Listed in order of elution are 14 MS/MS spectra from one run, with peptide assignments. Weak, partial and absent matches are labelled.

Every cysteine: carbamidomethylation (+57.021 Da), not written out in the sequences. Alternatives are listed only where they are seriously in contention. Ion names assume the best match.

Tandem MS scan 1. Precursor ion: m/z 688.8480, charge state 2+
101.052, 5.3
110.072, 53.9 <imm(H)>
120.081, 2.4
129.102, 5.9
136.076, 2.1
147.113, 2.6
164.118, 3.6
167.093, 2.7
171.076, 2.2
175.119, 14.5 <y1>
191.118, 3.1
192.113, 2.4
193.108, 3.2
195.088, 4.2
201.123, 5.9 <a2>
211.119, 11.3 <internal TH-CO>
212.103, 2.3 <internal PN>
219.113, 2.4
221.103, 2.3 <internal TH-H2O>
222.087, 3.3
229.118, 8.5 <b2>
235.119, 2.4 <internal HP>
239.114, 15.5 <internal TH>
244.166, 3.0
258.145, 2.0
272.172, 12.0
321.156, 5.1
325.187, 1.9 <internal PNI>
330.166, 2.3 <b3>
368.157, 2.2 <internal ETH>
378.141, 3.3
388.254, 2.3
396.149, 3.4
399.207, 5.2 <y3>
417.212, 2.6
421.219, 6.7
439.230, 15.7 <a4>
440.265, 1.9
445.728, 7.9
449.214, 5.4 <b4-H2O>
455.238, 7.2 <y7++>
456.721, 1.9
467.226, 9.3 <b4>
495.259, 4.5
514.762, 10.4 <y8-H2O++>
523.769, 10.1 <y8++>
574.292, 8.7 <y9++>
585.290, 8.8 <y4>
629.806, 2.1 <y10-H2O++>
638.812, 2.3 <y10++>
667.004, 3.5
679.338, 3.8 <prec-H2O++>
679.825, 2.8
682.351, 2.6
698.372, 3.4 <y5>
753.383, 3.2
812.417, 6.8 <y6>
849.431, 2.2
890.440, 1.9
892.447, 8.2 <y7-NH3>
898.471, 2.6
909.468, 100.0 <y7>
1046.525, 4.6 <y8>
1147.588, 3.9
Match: VETHPNIWSHR at M+1
Certainty: 99%
Modified residues: none
Monoisotopic mass: 1374.6793 Da
Share of listed intensity explained: 73%
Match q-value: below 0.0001
Observed mass: 1375.681 Da (M+1 peak)

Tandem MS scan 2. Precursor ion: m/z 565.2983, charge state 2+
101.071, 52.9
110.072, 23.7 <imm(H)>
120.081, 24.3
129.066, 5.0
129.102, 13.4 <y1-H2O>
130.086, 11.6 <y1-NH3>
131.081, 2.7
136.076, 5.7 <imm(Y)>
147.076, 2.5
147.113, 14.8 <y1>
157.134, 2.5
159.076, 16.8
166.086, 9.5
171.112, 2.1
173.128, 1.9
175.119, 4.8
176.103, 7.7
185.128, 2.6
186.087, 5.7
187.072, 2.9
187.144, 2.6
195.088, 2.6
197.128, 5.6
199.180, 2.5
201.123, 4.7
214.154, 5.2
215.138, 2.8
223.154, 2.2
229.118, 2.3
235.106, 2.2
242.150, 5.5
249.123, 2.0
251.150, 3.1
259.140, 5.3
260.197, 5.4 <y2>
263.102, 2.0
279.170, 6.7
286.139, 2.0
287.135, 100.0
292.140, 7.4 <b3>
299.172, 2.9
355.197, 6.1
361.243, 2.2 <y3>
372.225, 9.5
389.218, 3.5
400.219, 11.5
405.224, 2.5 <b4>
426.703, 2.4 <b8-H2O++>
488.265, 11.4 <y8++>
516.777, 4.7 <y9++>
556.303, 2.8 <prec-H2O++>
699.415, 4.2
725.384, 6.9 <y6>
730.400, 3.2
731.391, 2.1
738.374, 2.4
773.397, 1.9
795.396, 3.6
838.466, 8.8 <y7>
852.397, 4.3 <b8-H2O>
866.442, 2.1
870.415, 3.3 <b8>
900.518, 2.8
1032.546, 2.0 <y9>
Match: PGHLNSYTIK
Certainty: 90%
Modified residues: none
Monoisotopic mass: 1128.5928 Da
Share of listed intensity explained: 27%
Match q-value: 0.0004
Observed mass: 1128.582 Da

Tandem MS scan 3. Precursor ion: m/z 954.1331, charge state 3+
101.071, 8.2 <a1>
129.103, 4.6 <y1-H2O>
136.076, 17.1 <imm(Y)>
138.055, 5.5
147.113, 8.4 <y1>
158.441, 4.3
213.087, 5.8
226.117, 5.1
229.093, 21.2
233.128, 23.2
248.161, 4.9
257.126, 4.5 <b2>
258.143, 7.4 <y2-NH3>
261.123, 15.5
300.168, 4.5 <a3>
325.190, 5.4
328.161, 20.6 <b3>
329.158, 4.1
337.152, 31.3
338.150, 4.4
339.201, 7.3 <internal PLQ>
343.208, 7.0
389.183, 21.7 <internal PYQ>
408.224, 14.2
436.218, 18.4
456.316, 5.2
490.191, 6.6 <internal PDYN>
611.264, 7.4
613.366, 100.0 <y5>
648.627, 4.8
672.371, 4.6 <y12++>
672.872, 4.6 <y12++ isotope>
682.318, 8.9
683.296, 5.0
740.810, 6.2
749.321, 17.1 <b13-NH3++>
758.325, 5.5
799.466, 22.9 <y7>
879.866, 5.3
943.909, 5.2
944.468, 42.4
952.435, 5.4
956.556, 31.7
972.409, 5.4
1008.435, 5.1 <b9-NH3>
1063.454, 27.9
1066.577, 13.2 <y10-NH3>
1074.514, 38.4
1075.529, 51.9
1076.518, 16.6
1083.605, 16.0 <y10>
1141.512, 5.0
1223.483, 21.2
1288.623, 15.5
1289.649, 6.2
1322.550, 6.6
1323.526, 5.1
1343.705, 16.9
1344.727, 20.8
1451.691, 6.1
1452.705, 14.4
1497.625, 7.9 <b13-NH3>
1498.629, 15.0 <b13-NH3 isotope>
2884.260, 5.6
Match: QQAHKEESSPDYNPYQGVSVPLQQK at M+3
Certainty: 55%
Lower-ranked matches: QQAHKEESSPDYN(+0.98)PYQGVSVPLQQK at M+2 (confidence 35%)
The 1 Da shift has two readings: isotope or deamidation.
Observed mass: 2859.377 Da (M+3 peak)

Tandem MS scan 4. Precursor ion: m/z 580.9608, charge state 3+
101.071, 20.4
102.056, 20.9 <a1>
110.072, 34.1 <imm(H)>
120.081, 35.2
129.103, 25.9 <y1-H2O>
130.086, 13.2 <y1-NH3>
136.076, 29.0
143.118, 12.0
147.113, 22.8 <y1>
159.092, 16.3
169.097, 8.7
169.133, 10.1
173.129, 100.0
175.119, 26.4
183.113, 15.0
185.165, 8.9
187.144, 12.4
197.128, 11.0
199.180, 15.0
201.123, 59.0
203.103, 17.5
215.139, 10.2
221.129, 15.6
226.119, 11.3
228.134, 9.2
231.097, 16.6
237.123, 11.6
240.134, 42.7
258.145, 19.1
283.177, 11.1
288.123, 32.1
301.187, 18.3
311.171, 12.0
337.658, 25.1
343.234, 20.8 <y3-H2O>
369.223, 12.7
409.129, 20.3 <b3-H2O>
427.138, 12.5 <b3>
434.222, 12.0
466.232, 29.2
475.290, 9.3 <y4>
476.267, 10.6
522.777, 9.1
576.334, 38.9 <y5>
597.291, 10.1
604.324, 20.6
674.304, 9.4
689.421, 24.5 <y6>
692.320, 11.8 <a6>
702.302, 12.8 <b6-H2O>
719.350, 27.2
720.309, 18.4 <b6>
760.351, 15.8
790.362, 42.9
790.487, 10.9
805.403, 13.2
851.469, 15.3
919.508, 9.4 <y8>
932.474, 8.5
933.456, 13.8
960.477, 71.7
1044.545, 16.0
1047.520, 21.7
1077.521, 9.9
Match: ECHPPVTETLTNTLK at M+1
Certainty: 99%
Modified residues: only the fixed ones
Monoisotopic mass: 1738.8560 Da
Share of listed intensity explained: 23%
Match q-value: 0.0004
Observed mass: 1739.861 Da (M+1 peak)

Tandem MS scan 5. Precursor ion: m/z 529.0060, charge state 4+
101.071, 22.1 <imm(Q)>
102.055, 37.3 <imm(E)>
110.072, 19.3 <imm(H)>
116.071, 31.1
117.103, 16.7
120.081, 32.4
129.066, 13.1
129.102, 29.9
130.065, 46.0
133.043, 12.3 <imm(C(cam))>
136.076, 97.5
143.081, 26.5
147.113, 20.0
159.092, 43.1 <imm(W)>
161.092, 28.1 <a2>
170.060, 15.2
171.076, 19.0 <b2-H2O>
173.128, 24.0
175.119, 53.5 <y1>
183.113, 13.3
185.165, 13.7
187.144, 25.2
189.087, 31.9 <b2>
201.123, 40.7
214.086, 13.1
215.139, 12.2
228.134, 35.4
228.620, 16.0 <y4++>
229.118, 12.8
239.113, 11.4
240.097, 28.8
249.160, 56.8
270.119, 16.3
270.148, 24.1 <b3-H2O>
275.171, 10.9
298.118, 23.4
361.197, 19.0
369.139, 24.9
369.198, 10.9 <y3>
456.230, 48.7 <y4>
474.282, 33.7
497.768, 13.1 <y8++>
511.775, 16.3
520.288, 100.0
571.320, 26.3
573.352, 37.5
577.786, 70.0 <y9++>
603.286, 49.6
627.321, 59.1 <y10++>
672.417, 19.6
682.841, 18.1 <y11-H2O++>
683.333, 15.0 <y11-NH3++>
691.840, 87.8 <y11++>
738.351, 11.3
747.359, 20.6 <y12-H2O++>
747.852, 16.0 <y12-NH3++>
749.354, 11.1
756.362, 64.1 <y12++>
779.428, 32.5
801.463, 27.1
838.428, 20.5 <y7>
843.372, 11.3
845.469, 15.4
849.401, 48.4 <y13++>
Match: STVQWEEVCRPWVSGHR
Certainty: 99%
Modified residues: only the fixed ones
Monoisotopic mass: 2111.9959 Da
Share of listed intensity explained: 42%
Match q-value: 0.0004
Observed mass: 2111.995 Da

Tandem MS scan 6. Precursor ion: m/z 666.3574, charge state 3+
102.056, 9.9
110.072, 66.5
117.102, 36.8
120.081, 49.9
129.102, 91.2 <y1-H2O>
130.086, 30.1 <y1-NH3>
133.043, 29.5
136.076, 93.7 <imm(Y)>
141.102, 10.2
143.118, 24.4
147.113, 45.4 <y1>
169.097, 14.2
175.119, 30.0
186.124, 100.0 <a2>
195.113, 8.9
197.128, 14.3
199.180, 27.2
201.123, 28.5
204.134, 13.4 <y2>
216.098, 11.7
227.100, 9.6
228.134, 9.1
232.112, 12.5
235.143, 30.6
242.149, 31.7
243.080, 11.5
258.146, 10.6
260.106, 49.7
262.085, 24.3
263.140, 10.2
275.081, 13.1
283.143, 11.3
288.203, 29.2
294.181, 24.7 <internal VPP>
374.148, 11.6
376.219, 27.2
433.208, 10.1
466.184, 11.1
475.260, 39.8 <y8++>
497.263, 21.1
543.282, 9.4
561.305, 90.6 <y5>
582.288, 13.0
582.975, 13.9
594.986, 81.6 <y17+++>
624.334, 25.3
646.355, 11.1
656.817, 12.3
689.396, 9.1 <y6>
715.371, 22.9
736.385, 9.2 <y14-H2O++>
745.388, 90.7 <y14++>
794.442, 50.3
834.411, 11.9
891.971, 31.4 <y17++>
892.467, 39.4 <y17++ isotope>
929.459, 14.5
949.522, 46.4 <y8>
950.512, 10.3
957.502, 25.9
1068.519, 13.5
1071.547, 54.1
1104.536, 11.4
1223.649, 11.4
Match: NVPPVPPASSTPYKPPYGK at M+1
Certainty: 90%
Modified residues: none
Monoisotopic mass: 1995.0466 Da
Share of listed intensity explained: 45%
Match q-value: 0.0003
Observed mass: 1996.050 Da (M+1 peak)

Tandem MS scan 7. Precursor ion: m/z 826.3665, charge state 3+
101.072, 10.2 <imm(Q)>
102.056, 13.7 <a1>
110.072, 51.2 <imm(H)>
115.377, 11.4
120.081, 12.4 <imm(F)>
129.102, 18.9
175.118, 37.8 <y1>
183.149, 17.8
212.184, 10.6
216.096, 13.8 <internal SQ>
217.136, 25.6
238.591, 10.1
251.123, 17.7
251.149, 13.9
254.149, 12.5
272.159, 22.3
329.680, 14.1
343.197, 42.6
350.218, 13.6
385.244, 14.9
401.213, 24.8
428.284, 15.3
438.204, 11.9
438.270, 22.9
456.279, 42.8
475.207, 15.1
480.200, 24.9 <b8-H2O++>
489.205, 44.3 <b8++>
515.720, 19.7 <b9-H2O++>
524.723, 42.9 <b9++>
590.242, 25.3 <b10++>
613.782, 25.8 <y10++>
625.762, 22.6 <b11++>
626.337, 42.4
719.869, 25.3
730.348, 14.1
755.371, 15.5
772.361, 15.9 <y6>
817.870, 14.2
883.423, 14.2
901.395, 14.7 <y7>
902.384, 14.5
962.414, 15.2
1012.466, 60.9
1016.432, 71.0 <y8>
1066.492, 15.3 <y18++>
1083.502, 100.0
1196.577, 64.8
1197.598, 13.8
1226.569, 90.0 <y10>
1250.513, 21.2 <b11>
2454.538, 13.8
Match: ESQEHQTHAMAPIDEAFESYR at M+1
Certainty: 90%
Modified residues: none
Monoisotopic mass: 2475.0761 Da
Share of listed intensity explained: 42%
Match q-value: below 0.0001
Observed mass: 2476.078 Da (M+1 peak)

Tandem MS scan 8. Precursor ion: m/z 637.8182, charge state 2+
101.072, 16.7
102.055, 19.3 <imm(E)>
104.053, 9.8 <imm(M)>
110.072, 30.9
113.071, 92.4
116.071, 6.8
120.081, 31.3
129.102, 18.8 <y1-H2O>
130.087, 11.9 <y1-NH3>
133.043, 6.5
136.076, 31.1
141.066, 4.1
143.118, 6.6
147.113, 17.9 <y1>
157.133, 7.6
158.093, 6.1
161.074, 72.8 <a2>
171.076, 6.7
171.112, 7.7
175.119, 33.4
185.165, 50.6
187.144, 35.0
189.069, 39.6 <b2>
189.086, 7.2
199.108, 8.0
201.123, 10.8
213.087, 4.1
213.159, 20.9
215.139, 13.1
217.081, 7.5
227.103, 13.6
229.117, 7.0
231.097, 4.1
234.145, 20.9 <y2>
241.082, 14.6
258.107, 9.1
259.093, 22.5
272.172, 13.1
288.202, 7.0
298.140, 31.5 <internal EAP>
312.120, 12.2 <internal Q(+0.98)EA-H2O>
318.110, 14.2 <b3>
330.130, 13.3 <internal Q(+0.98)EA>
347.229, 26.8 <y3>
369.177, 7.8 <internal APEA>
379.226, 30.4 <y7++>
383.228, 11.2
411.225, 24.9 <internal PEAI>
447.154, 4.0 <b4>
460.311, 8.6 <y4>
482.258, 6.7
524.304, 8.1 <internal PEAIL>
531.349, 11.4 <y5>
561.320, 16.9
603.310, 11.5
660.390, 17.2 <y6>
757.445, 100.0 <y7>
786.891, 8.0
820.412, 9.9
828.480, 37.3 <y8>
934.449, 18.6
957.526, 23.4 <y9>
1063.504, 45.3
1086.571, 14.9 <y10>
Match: GMQ(+0.98)EAPEAILSK
Certainty: 99%
Modified residues: deamidation on Q3
Monoisotopic mass: 1273.6224 Da
Share of listed intensity explained: 47%
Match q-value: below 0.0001
Observed mass: 1273.622 Da

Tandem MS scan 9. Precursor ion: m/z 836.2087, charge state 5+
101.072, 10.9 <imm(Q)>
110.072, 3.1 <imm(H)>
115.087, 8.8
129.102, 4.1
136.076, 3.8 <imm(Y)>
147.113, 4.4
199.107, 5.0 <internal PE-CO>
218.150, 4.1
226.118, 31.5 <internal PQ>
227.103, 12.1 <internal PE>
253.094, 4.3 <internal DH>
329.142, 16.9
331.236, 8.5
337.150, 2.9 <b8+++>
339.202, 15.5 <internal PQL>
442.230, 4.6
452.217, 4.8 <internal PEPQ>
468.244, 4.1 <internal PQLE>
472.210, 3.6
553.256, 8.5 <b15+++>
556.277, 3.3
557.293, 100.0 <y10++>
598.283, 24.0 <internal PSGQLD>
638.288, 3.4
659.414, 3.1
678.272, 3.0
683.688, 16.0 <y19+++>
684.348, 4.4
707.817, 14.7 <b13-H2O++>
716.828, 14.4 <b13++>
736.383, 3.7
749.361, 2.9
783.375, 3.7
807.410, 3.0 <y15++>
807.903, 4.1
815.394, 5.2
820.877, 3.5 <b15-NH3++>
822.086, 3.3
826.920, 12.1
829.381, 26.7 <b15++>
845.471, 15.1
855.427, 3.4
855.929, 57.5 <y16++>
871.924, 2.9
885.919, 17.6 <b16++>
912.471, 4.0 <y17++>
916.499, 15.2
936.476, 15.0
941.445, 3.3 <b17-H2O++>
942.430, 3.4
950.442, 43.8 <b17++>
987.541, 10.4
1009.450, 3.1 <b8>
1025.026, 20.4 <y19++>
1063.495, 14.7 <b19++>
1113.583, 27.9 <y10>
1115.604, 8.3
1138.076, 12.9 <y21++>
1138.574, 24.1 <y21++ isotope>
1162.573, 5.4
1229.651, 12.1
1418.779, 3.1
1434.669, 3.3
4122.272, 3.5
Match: RCPEHLTDHGAASPQLEPEPQIPSGQLDPGPRPPSYSR at M+3
Certainty: 90%
Modified residues: only the fixed ones
Monoisotopic mass: 4173.0086 Da
Share of listed intensity explained: 72%
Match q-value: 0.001
Observed mass: 4176.007 Da (M+3 peak)

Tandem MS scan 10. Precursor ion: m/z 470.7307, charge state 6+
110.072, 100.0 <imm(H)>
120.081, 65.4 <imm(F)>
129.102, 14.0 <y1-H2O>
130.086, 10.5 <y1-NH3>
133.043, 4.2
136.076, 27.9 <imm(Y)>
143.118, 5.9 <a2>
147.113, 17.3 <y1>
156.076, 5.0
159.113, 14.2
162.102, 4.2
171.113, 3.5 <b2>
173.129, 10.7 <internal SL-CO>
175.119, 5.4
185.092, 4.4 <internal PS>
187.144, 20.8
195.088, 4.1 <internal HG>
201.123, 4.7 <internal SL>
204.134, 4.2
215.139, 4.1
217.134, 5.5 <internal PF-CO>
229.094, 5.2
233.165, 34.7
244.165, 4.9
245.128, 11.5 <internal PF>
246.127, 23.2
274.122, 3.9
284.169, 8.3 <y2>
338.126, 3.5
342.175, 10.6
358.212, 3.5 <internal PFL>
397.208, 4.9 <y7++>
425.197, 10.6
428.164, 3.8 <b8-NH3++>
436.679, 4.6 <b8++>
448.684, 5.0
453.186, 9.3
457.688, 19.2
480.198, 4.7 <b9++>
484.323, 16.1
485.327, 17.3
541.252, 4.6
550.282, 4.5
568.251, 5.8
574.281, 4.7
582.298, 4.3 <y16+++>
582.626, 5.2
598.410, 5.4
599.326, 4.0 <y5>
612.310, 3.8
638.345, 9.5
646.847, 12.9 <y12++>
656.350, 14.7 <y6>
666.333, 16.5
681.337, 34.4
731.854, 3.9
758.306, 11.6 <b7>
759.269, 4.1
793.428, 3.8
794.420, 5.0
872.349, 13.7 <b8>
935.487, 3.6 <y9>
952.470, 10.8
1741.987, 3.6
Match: LGDHGYDNSLPSMHPFLAAHGPAFHK at M+3
Certainty: 90%
Modified residues: none
Monoisotopic mass: 2815.3289 Da
Share of listed intensity explained: 52%
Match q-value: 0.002
Observed mass: 2818.341 Da (M+3 peak)

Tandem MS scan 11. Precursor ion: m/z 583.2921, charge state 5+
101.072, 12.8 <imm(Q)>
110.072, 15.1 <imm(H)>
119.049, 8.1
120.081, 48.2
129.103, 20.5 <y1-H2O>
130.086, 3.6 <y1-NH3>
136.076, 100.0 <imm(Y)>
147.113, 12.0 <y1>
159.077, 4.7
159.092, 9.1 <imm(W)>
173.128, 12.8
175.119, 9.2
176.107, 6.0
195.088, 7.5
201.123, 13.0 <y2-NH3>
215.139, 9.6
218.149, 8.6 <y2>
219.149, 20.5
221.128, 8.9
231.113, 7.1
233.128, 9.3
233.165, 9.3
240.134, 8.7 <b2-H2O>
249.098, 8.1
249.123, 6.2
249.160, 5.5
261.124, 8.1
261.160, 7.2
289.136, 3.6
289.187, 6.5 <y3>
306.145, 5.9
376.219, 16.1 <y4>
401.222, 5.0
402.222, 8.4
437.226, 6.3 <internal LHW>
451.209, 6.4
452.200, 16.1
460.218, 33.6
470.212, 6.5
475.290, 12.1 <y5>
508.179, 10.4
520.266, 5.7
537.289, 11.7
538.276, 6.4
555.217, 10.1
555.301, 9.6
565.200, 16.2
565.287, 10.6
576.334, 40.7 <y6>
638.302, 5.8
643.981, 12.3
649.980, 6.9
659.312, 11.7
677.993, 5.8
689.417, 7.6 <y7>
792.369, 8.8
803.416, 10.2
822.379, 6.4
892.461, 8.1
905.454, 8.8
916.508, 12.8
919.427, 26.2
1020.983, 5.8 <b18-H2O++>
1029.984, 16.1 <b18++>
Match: EKDNDLHWEPIRDPAGGQYLTVSAAK at M+2
Certainty: 80%
Lower-ranked matches: EKDN(+0.98)DLHWEPIRDPAGGQYLTVSAAK at M+1 (confidence 5%); none of these (confidence 15%)
The 1 Da shift has two readings: isotope or deamidation.
Observed mass: 2911.424 Da (M+2 peak)

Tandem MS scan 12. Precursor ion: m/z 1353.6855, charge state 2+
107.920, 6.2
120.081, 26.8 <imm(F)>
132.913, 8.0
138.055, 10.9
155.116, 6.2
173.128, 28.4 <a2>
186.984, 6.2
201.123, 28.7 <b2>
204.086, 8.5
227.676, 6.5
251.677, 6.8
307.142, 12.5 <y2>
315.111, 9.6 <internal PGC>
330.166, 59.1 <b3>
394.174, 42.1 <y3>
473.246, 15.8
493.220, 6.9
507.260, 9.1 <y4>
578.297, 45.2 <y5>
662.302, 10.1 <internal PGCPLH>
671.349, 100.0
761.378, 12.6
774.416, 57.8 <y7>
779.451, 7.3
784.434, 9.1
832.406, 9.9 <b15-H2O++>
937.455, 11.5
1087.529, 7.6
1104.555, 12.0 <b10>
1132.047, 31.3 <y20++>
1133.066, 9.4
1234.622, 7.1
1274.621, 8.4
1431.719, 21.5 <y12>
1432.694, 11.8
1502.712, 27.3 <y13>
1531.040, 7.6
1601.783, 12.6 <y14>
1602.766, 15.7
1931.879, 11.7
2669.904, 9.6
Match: TVEIPGCPLHVAPYFSYPVALSCK at M+1
Certainty: 90%
Modified residues: only the fixed ones
Monoisotopic mass: 2704.3393 Da
Share of listed intensity explained: 59%
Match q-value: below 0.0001
Observed mass: 2705.356 Da (M+1 peak)

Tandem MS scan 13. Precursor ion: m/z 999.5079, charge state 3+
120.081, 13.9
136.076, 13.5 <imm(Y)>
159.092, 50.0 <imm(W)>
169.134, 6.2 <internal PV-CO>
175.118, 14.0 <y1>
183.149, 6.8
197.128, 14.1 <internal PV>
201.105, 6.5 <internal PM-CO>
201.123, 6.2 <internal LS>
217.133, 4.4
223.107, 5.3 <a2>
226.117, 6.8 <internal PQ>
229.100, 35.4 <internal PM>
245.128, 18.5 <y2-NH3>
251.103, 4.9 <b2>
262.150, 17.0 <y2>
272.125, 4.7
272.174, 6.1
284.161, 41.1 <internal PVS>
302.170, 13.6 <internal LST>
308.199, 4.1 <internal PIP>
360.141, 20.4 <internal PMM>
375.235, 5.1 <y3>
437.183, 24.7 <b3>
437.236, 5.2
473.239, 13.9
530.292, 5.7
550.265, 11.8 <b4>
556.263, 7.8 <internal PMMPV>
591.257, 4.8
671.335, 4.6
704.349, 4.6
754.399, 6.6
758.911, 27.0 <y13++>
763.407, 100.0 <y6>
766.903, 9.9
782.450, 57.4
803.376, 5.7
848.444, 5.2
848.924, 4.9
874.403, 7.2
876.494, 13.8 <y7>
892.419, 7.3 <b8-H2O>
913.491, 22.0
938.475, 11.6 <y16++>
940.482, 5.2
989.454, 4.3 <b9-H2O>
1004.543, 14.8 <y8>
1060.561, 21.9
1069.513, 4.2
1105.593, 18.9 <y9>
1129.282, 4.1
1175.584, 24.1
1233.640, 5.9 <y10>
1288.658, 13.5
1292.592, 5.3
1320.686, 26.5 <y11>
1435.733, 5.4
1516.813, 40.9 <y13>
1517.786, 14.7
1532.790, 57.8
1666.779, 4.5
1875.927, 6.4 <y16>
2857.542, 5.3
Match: SYWLSTTAPIPMMPVSQTQIPQYISR at M+1
Certainty: 99%
Modified residues: none
Monoisotopic mass: 2994.4983 Da
Share of listed intensity explained: 63%
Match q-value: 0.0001
Observed mass: 2995.502 Da (M+1 peak)

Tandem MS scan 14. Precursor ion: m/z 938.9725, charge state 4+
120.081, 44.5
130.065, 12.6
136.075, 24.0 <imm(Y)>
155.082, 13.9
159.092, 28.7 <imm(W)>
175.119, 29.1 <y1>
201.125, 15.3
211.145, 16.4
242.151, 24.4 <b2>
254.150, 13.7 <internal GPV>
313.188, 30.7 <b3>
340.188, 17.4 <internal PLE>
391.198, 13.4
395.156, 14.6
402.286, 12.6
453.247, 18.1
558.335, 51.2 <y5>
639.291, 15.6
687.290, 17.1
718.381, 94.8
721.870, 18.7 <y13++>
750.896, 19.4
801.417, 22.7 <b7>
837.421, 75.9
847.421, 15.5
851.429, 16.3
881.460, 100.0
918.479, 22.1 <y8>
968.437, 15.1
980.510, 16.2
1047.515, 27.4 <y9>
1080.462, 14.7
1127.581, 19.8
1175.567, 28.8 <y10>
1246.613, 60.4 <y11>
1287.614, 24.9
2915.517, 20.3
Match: LQAYPDIWSEPSDPLELVGAAGPVAQECTVGNIVR at M+1
Certainty: 90%
Modified residues: only the fixed ones
Monoisotopic mass: 3750.8563 Da
Share of listed intensity explained: 39%
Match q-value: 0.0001
Observed mass: 3751.861 Da (M+1 peak)

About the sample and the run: In terms of species, the sample is from Homo sapiens. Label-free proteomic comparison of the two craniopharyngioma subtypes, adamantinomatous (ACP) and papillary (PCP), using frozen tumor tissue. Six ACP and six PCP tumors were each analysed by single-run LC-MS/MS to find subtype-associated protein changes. Frozen tumor tissue digested with trypsin; label-free nanoLC-MS/MS on Ultimate 3000 RSLC with EASY-Spray C18 50 cm column coupled to Q Exactive Plus, data-dependent top-15 HCD acquisition. Sample conditions: material: tumor tissue; clinical group: adamantinomatous craniopharyngioma. Cleaved with trypsin. Note that the data were acquired on Q Exactive Plus with HCD fragmentation.